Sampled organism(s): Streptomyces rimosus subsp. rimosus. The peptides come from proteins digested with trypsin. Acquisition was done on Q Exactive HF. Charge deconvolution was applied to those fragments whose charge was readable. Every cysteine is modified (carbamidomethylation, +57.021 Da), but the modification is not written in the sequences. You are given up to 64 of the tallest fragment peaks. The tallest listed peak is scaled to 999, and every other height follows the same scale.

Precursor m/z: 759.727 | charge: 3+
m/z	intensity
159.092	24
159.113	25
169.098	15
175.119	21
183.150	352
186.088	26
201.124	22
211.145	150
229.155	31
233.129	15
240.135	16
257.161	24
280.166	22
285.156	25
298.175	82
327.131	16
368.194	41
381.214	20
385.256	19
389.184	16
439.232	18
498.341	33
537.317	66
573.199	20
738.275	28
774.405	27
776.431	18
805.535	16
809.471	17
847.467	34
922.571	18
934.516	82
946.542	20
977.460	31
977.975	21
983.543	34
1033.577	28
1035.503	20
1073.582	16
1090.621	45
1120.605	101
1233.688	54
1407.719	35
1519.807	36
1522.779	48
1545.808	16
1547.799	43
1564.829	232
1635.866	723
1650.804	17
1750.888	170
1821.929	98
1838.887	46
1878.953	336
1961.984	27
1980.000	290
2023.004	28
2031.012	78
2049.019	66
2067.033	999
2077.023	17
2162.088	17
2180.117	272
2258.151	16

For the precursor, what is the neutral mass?
2276.159 Da; that is (m/z − 1.00728) times 3.

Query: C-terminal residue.
The residue is leucine or isoleucine (L/I).

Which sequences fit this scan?
PLSTGADAPTFERPGFTFRPL
Estimated probability: 99%
Alternatives: none close

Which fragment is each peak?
{"169.098": "int AP", "183.150": "a2", "201.124": "int LS", "211.145": "b2", "229.155": "y2", "280.166": "b3-H2O", "298.175": "b3", "381.214": "b4-H2O", "385.256": "y3", "774.405": "y13-NH3(2+)", "934.516": "y8", "1073.582": "y9-NH3", "1090.621": "y9", "1547.799": "y13-NH3", "1564.829": "y13", "1635.866": "y14", "1750.888": "y15", "1821.929": "y16", "1878.953": "y17", "1961.984": "y18-H2O", "1980.000": "y18", "2031.012": "b19-H2O", "2049.019": "b19", "2067.033": "y19", "2162.088": "y20-H2O", "2180.117": "y20"}

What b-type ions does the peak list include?
b2, b3 and b19.

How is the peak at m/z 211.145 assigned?
The peak at m/z 211.145 comes from b2, that is, the first 2 residues (PL), charge 1+.

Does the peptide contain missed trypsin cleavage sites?
Missed cleavages: none.

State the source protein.
Cupin domain protein (SRIMR7_40195, A0ABY3ZIZ9), residues 2 to 22.